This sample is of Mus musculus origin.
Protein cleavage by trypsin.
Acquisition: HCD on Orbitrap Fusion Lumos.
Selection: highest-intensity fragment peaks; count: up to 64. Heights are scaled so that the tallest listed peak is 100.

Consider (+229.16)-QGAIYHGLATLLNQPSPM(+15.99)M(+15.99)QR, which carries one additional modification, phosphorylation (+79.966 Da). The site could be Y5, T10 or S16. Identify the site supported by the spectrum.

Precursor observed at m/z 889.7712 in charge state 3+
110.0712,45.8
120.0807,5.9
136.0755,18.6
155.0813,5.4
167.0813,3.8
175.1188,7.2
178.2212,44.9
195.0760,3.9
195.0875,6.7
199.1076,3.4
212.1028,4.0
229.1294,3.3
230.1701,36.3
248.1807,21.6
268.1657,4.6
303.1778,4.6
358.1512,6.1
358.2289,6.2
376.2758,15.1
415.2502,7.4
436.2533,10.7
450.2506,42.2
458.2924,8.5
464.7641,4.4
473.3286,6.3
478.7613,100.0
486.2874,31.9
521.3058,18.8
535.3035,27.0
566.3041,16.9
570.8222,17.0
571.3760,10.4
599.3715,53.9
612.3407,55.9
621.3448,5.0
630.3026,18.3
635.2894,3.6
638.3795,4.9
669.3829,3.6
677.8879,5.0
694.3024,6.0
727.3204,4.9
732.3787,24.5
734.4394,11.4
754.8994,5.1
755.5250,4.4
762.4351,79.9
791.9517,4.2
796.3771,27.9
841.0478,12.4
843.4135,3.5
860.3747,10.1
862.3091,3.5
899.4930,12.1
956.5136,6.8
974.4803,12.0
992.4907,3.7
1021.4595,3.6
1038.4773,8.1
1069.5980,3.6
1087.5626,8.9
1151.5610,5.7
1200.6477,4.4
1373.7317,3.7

It sits on S16: (+229.16)-QGAIYHGLATLLNQPS(+79.97)PM(+15.99)M(+15.99)QR. The ions b_10++ at 621.3448 and b_11++ at 677.8879 fit S16 and not T10. Supporting ion data: b_6++ at 450.2506, b_7++ at 478.7613 and b_5 at 762.4351. Fit: S16, not Y5.

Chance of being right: 99%
Ion assignments: 175.1188 -> y_1; 303.1778 -> y_2; 694.3024 -> y_5; 358.2289 -> b_1; 415.2502 -> b_2; 486.2874 -> b_3; 599.3715 -> b_4; 762.4351 -> b_5; 899.4930 -> b_6; 450.2506 -> b_6++; 956.5136 -> b_7; 478.7613 -> b_7++; 1069.5980 -> b_8; 535.3035 -> b_8++; 570.8222 -> b_9++; 621.3448 -> b_10++; 677.8879 -> b_11++; 630.3026 -> y_5-CH4SO; 860.3747 -> y_7-H3PO4; 612.3407 -> b_10-H2O++; 458.2924 -> a_3; 571.3760 -> a_4; 734.4394 -> a_5; 195.0875 -> internal HG; 358.1512 -> internal YHG; 110.0712 -> imm(H); 136.0755 -> imm(Y); 230.1701 -> whole tag